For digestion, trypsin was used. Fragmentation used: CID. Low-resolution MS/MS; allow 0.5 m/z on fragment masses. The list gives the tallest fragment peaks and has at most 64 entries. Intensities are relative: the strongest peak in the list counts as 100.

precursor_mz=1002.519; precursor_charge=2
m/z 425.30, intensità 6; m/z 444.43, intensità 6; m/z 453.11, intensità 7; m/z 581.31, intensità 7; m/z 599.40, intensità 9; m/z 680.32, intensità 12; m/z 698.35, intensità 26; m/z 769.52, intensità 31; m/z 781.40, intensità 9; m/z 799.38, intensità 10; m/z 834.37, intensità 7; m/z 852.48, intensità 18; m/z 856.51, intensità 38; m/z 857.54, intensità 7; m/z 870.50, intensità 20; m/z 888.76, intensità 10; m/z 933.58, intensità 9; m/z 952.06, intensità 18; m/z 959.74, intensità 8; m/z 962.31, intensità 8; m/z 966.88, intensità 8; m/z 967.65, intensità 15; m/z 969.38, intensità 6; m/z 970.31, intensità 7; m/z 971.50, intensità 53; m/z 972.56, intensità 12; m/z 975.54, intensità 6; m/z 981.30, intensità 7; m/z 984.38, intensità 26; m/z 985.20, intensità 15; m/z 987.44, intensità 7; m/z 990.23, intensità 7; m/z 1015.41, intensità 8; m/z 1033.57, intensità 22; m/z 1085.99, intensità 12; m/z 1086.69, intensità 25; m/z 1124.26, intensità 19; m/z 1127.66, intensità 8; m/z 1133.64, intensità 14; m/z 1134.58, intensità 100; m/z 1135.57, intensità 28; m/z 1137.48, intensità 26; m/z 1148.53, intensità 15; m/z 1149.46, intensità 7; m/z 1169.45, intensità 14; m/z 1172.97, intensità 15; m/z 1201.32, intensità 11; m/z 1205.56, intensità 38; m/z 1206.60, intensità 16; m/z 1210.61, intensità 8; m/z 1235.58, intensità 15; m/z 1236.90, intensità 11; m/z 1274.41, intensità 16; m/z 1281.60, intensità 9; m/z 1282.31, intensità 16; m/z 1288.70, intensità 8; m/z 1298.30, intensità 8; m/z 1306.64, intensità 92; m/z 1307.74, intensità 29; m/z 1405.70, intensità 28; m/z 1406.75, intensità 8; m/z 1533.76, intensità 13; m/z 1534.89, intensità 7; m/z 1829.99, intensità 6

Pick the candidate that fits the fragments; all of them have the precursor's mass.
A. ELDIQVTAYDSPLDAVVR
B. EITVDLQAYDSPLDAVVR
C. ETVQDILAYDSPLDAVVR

ELDIQVTAYDSPLDAVVR, listed as A. The number of matched b and y ions is 17 for A, 13 for B and 12 for C.

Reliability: 99%
Assigned peaks: 444.43 -> y4 | 453.11 -> b4-H2O | 581.31 -> b5-H2O | 599.40 -> b5 | 680.32 -> b6-H2O | 698.35 -> b6 | 769.52 -> y7 | 781.40 -> b7-H2O | 799.38 -> b7 | 852.48 -> b8-H2O | 856.51 -> y8 | 857.54 -> y8 M+1 | 870.50 -> b8 | 971.50 -> y9 | 972.56 -> y9 M+1 | 1015.41 -> b9-H2O | 1033.57 -> b9 | 1134.58 -> y10 | 1135.57 -> y10 M+1 | 1148.53 -> b10 | 1149.46 -> b10 M+1 | 1205.56 -> y11 | 1206.60 -> y11 M+1 | 1235.58 -> b11 | 1288.70 -> y12-H2O | 1306.64 -> y12 | 1307.74 -> y12 M+1 | 1405.70 -> y13 | 1406.75 -> y13 M+1 | 1533.76 -> y14 | 1534.89 -> y14 M+1 | 1829.99 -> b17